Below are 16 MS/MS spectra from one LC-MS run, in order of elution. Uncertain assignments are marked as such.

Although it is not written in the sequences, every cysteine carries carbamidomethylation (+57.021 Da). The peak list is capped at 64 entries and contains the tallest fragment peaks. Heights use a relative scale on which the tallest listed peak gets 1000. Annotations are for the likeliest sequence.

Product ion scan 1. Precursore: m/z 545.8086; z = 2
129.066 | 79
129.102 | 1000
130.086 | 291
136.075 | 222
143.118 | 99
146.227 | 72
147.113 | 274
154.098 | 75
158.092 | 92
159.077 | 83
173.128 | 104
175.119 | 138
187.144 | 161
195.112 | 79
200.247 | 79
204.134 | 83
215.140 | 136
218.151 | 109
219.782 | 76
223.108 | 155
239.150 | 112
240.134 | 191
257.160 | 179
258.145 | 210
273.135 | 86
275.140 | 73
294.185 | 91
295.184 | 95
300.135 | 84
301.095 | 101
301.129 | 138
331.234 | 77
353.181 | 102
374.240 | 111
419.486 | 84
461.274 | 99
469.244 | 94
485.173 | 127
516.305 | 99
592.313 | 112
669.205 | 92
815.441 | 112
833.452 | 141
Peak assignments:
y1: 147.113
y3: 374.240
y4: 461.274
y5: 592.313
y7: 833.452
b2: 257.160
b7: 815.441
y1-H2O: 129.102
y1-NH3: 130.086
y2-NH3: 258.145
b2-H2O: 239.150
b2-NH3: 240.134
Leading candidate: KQQIMSVQK isolated at M+1
Estimated probability: 99%

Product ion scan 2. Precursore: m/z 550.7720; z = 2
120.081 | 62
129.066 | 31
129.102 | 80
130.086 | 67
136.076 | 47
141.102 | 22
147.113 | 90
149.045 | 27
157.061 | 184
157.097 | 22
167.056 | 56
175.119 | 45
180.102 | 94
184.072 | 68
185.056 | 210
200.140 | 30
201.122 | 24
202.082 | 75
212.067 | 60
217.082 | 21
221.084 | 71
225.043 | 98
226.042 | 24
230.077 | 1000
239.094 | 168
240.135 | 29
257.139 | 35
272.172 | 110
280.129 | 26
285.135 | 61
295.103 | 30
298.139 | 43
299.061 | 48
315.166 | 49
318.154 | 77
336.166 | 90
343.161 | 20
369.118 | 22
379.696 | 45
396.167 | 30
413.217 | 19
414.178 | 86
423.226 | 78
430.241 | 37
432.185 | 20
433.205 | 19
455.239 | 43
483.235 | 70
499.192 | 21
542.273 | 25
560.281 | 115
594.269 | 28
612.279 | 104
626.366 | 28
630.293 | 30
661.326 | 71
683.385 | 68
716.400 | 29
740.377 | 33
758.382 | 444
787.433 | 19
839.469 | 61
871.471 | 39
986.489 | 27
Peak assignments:
y1: 147.113
y3: 423.226
y4: 560.281
y5: 661.326
y6: 758.382
y6²⁺: 379.696
y7: 871.471
y8: 986.489
b2: 230.077
b3: 343.161
y1-H2O: 129.102
y1-NH3: 130.086
y4-H2O: 542.273
y6-H2O: 740.377
b2-H2O: 212.067
a2: 202.082
a3: 315.166
int HF-CO: 257.139
int HF: 285.135
int PTH-H2O: 318.154
int PTH: 336.166
int HFE-H2O: 396.167
int HFE: 414.178
int PTHF: 483.235
int PTHFE: 612.279
imm(F): 120.081
Leading candidate: NN[+0.9840]IPTHFEK
Estimated probability: 80%
Next best: N[+0.9840]NIPTHFEK (15%)

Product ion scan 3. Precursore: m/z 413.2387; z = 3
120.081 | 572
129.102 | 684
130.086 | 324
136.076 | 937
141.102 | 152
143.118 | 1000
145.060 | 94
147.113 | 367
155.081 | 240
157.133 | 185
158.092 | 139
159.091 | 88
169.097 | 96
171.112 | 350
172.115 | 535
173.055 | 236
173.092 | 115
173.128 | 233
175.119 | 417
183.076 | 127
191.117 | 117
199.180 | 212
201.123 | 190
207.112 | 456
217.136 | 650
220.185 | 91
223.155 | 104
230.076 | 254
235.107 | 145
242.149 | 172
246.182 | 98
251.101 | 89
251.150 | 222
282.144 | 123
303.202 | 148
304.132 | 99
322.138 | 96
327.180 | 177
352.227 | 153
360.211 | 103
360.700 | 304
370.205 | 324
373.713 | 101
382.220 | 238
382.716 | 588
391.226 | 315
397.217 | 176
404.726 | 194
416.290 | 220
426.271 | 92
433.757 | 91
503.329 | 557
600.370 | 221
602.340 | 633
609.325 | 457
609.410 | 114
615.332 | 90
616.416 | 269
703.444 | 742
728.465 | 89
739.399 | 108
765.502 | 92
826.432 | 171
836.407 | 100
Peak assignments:
y1: 175.119
y4: 503.329
y5: 616.416
y6: 703.444
y6²⁺: 352.227
y7²⁺: 433.757
y1-NH3: 158.092
b2-H2O: 183.076
b3-H2O: 282.144
a2: 173.092
int AVA: 242.149
int AYS: 322.138
imm(Y): 136.076
Leading candidate: EAVAYSISKLR isolated at M+1
Estimated probability: 99%

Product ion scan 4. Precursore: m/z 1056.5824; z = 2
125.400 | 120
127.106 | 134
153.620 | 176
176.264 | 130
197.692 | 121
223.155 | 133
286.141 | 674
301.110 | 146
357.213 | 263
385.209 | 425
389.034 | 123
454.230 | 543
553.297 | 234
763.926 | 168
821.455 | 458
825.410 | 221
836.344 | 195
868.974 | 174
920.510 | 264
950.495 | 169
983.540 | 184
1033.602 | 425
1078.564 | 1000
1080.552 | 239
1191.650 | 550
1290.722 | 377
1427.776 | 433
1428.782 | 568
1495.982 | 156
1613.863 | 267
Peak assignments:
y7: 825.410
y9: 1078.564
y10: 1191.650
y11: 1290.722
y12: 1427.776
y13²⁺: 763.926
y14: 1613.863
b3: 286.141
b4: 385.209
b8: 821.455
b9: 920.510
b10: 1033.602
b16²⁺: 868.974
y3-H2O: 357.213
y12 M+1: 1428.782
Leading candidate: VGEVISVHVIPRPHTDVEK isolated at M+1
Estimated probability: 95%

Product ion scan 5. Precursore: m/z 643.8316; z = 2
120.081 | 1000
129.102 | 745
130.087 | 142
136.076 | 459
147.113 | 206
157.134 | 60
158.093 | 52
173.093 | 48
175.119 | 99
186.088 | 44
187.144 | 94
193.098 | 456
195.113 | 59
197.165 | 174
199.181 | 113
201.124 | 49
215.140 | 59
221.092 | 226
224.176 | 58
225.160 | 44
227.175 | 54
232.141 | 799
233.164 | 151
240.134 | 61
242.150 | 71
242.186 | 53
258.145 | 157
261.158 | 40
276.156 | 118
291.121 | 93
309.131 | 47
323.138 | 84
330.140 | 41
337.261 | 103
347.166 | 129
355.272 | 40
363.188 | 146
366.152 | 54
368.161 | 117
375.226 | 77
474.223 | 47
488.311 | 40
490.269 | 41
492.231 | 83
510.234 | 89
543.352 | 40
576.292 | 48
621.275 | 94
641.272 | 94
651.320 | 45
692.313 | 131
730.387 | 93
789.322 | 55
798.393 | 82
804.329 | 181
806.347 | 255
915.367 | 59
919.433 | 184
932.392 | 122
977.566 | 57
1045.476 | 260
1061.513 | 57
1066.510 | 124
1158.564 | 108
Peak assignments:
y1: 175.119
y2: 232.141
y3: 347.166
y4: 510.234
y5: 641.272
y6: 804.329
y7: 932.392
y8: 1045.476
y9: 1158.564
b2: 242.186
b3: 355.272
y1-NH3: 158.093
y3-NH3: 330.140
y7-NH3: 915.367
b2-H2O: 224.176
b2-NH3: 225.160
b3-H2O: 337.261
imm(Y): 136.076
Leading candidate: KLLQYMYN[+0.9840]GR
Estimated probability: 99%

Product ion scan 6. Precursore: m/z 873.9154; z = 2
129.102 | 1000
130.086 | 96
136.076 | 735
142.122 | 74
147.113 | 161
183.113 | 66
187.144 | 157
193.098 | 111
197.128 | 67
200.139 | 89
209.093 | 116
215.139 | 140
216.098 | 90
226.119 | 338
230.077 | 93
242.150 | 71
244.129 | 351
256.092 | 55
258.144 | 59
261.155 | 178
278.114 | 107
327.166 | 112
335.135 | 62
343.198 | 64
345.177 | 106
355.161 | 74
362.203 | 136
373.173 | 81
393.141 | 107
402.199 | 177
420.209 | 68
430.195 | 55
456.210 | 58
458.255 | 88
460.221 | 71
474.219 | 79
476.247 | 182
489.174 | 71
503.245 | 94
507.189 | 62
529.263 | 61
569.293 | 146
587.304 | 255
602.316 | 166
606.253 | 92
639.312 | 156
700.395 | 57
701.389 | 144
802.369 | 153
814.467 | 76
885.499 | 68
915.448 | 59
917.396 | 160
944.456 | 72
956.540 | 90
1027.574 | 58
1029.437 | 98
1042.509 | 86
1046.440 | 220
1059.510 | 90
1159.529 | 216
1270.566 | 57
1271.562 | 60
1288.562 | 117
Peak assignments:
y1: 147.113
y2: 261.155
y3: 362.203
y4: 476.247
y5: 639.312
y6: 802.369
y7: 917.396
y8: 1046.440
y9: 1159.529
y10: 1288.562
b2: 215.139
b4: 458.255
b5: 587.304
b6: 700.395
b8: 944.456
b10: 1270.566
y1-H2O: 129.102
y1-NH3: 130.086
y2-NH3: 244.129
y3-NH3: 345.177
y10-NH3: 1271.562
b2-H2O: 197.128
b5-H2O: 569.293
a2: 187.144
int NT: 216.098
int KE: 258.144
int YN: 278.114
int DKE-H2O: 355.161
int DKE: 373.173
int TDKE: 474.219
imm(Y): 136.076
Leading candidate: ITDKEIEDYYNTNK isolated at M+1
Estimated probability: 99%

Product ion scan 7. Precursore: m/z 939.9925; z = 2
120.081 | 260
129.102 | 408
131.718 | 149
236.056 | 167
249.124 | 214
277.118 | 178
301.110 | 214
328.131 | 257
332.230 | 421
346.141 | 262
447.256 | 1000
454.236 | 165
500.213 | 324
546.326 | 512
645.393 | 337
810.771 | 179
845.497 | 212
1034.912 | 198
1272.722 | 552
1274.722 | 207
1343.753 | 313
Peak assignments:
y3: 332.230
y4: 447.256
y5: 546.326
y6: 645.393
y13: 1272.722
y14: 1343.753
b2: 277.118
y1-H2O: 129.102
b3-H2O: 346.141
a2: 249.124
imm(F): 120.081
Leading candidate: EFSATAGGEAITVVVN[+0.9840]GKK
Estimated probability: 90%

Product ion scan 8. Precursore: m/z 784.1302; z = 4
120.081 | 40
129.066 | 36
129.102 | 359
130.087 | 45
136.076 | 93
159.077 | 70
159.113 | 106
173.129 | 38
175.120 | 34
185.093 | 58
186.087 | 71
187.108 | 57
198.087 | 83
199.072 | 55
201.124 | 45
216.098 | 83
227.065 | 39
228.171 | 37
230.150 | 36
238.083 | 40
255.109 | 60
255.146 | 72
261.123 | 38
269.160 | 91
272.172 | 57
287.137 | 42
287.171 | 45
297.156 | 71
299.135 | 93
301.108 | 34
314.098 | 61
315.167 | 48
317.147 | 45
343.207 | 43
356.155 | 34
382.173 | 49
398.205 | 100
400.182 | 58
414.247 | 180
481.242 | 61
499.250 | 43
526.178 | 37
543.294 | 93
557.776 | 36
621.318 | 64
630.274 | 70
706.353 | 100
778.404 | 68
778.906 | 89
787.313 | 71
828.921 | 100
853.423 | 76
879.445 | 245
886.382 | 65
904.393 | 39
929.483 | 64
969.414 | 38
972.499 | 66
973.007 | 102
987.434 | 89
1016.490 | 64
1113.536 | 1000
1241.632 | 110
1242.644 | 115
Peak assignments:
y1: 175.120
y2: 272.172
y3: 343.207
y4: 414.247
y5: 543.294
y6: 706.353
y7: 853.423
y8: 1016.490
y9: 1113.536
y10: 1241.632
y10²⁺: 621.318
y14²⁺: 778.404
y15²⁺: 828.921
y16²⁺: 879.445
y18²⁺: 972.499
b8: 904.393
y2-NH3: 255.146
b2-H2O: 227.065
b3-H2O: 314.098
b7-H2O: 787.313
b8-H2O: 886.382
b9-H2O: 987.434
b12-H2O²⁺: 630.274
int TG: 159.077
int SV-CO: 159.113
int VT-CO: 173.129
int GQ: 186.087
int SV: 187.108
int QS-H2O: 198.087
int VT: 201.124
int QS: 216.098
int VK: 228.171
int TK: 230.150
int PY: 261.123
int TGQ: 287.137
int QSV-H2O: 297.156
int QSV: 315.167
int TTGG: 317.147
imm(F): 120.081
imm(Y): 136.076
y14²⁺ M+1: 778.906
y18²⁺ M+1: 973.007
y10 M+1: 1242.644
Leading candidate: EN[+0.9840]SETKDVTGQSVTTGGTVKPYFYEAAPR
Estimated probability: 95%

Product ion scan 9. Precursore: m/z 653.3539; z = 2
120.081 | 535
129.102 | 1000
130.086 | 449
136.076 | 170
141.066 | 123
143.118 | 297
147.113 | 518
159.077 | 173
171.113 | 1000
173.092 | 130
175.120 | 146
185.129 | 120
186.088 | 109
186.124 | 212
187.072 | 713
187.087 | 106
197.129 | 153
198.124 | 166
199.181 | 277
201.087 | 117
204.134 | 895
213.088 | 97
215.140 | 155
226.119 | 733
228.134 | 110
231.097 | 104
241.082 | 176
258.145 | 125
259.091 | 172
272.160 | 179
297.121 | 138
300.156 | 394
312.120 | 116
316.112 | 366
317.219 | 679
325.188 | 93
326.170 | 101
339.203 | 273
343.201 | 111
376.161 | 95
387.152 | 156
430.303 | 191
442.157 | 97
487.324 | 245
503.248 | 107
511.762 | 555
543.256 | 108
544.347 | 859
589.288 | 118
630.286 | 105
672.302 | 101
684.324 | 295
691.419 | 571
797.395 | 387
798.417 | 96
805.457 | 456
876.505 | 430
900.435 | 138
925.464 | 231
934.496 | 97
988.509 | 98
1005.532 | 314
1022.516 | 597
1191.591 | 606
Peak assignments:
y1: 147.113
y2: 204.134
y3: 317.219
y4: 430.303
y5: 487.324
y6: 544.347
y7: 691.419
y8: 805.457
y10: 1005.532
y12: 1191.591
b2: 171.113
b3: 300.156
y1-H2O: 129.102
y1-NH3: 130.086
y2-H2O: 186.124
y10-NH3: 988.509
a2: 143.118
a3: 272.160
int GE-CO: 159.077
int EA-CO: 173.092
int AN: 186.088
int GE: 187.072
int EA: 201.087
int GGL: 228.134
int EE-CO: 231.097
int EE-H2O: 241.082
int EE: 259.091
int GEE: 316.112
int NFGG: 376.161
int GEEA: 387.152
imm(F): 120.081
Leading candidate: IGEEANFGGLLGK isolated at M+1
Estimated probability: 90%

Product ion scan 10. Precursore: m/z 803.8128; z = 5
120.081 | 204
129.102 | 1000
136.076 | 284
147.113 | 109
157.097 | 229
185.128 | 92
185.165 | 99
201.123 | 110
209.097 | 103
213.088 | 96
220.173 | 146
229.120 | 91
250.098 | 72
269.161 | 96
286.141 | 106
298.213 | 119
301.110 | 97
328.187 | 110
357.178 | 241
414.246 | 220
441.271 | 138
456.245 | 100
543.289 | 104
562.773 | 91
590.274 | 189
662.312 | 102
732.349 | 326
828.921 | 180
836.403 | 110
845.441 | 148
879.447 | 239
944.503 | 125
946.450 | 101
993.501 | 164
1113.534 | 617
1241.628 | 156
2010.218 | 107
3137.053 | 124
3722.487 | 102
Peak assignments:
y4: 414.246
y5: 543.289
y9: 1113.534
y10: 1241.628
y15²⁺: 828.921
y16²⁺: 879.447
b2: 157.097
b3: 286.141
b4: 357.178
b5: 456.245
b9²⁺: 441.271
a2: 129.102
int LA: 185.128
int VT: 201.123
int VE: 229.120
int LAI: 298.213
imm(F): 120.081
imm(Y): 136.076
Leading candidate: GVEAVLAIKEN[+0.9840]SETKDVTGQSVTTGGTVKPYFYEAAPR isolated at M+1
Estimated probability: 50%
Next best: GVEAVLAIKENSETKDVTGQSVTTGGTVKPYFYEAAPR isolated at M+2 (25%); GVEAVLAIKENSETKDVTGQ[+0.9840]SVTTGGTVKPYFYEAAPR isolated at M+1 (15%)

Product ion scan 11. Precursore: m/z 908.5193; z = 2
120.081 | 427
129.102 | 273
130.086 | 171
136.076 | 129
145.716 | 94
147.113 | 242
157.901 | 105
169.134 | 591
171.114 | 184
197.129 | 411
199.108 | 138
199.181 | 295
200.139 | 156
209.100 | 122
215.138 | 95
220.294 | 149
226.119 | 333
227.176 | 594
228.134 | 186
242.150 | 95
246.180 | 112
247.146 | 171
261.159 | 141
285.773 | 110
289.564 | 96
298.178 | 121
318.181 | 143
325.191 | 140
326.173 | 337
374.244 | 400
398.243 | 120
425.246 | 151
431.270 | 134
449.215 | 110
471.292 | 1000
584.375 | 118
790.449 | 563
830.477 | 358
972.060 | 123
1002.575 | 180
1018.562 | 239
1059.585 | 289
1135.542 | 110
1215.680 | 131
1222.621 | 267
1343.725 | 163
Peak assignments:
y1: 147.113
y2: 246.180
y4: 471.292
y7: 830.477
y10: 1059.585
y12: 1215.680
y14: 1343.725
b2: 227.176
b3: 374.244
y1-H2O: 129.102
y1-NH3: 130.086
a2: 199.181
int PV-CO: 169.134
int VA: 171.114
int PV: 197.129
int QV-CO: 200.139
int PQ: 226.119
int QV: 228.134
int FV: 247.146
int IF: 261.159
int FVA: 318.181
imm(F): 120.081
imm(Y): 136.076
Leading candidate: IIFVAGGVGTAPVYPQVK
Estimated probability: 99%

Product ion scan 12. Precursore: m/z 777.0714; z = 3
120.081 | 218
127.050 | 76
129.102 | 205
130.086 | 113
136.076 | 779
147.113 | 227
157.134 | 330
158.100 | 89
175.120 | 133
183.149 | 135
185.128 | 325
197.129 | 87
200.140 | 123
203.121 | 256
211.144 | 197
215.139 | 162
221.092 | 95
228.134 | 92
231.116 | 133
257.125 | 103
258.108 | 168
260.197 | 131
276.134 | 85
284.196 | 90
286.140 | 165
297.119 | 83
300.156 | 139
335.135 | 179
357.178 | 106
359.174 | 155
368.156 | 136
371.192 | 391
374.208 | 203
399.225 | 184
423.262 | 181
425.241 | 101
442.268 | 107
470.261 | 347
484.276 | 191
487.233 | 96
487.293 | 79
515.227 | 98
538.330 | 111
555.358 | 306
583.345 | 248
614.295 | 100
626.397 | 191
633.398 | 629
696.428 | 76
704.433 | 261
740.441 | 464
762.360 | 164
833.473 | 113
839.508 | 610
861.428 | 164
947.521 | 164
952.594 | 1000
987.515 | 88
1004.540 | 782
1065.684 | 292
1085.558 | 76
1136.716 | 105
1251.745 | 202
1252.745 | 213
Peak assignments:
y1: 147.113
y2: 260.197
y3: 423.262
y5: 633.398
y6: 704.433
y7: 833.473
y8: 947.521
y9: 1004.540
y1-H2O: 129.102
y1-NH3: 130.086
y9-NH3: 987.515
int QGA: 257.125
int GAF: 276.134
int YGN: 335.135
int PLY: 374.208
int PLYI: 487.293
imm(F): 120.081
imm(Y): 136.076
Leading candidate: M[+15.9949]VQQGAFVYGNIGNEAPLYIK isolated at M+1
Estimated probability: 80%

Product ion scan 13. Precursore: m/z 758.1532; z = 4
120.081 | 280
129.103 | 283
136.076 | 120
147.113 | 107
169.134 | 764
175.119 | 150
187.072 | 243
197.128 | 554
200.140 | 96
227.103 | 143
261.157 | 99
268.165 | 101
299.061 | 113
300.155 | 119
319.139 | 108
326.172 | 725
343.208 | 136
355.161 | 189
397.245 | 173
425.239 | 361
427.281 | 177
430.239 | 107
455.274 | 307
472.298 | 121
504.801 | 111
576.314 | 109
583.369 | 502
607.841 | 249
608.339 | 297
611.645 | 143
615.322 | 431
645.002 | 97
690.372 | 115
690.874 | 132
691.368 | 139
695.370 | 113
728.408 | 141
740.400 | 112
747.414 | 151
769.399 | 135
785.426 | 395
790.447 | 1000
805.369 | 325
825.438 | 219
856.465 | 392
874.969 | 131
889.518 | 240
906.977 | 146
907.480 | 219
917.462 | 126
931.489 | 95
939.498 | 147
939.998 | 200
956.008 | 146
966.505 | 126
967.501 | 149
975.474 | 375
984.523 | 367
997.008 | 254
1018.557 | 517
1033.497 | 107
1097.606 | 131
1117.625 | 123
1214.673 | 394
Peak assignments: -
Leading candidate: no confident match

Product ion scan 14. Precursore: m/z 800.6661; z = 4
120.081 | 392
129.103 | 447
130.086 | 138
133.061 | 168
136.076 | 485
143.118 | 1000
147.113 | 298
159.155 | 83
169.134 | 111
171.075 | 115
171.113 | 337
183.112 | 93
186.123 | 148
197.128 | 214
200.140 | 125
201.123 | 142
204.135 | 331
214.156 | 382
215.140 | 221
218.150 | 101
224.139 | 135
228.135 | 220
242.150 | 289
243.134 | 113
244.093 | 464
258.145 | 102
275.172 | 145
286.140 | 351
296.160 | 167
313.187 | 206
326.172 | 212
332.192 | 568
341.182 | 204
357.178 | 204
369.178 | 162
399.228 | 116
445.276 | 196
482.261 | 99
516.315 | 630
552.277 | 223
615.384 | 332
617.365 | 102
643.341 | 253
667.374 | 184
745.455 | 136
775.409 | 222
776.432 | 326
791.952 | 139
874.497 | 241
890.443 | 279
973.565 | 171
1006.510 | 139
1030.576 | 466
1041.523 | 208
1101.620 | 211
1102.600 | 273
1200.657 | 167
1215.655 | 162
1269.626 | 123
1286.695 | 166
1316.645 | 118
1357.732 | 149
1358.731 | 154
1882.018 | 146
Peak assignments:
y1: 147.113
y2: 204.135
y3: 275.172
y4: 332.192
y5: 445.276
y6: 516.315
y7: 615.384
y8: 775.409
y9: 890.443
y13: 1316.645
b2: 171.113
b3: 286.140
b18²⁺: 1006.510
y1-H2O: 129.103
y1-NH3: 130.086
y2-H2O: 186.123
b19-NH3²⁺: 1041.523
a2: 143.118
a3: 258.145
int ALG: 242.150
int ALGA: 313.187
int PLD: 326.172
int LDQ: 357.178
Leading candidate: GLDQLINIETHMPVHIAESPLDCVALGAGK isolated at M+1
Estimated probability: 85%

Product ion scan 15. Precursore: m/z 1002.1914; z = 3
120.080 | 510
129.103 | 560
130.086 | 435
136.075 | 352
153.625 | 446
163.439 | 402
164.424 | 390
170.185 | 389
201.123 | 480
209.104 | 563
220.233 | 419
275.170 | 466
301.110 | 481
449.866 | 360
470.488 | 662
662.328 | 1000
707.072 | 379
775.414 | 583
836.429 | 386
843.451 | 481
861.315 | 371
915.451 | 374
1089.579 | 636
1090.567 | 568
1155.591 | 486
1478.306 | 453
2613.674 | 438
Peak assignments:
y2: 275.170
y6: 662.328
y7: 775.414
y10: 1089.579
b10: 1155.591
y1-H2O: 129.103
y1-NH3: 130.086
a2: 201.123
Leading candidate: LDELKEALNEIGIAGM[+15.9949]TVTNVLGCGIQK isolated at M+2
Estimated probability: 60%

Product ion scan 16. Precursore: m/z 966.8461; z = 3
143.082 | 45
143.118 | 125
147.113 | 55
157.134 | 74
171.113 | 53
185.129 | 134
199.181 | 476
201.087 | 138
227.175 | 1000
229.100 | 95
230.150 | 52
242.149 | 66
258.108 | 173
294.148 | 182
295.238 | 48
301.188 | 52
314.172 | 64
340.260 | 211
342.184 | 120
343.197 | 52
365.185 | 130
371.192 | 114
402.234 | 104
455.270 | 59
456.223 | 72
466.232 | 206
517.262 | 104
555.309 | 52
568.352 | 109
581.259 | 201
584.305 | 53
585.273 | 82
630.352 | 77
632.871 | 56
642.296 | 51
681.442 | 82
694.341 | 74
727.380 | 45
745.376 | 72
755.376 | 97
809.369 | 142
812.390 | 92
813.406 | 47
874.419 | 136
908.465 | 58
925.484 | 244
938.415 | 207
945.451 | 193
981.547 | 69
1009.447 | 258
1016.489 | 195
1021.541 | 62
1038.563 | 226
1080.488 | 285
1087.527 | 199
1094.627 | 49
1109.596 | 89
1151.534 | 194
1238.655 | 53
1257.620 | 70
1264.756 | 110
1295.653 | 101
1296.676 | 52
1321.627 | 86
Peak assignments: -
Leading candidate: unidentified

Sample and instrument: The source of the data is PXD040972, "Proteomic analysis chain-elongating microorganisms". A chain-elongating enrichment culture dominated by Clostridium kluyveri was grown in batch bioreactors with ethanol as the only substrate (or with added acetate or butyrate) to test whether the catabolic stoichiometry shifts, for example to direct ethanol-to-hexanoate conversion. Whole-cell shotgun proteomics compared biomass from the inoculum with samples taken at the start of later metabolic phases of the ethanol-only batch, each injected in technical replicate. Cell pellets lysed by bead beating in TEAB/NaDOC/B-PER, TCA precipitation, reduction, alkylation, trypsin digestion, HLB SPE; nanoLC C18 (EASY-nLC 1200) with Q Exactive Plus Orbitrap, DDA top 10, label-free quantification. Experimental condition: organism: Clostridium kluyveri-dominated enrichment culture; material: cell pellet; medium: mineral medium. Proteolytic enzyme: trypsin. These are HCD spectra.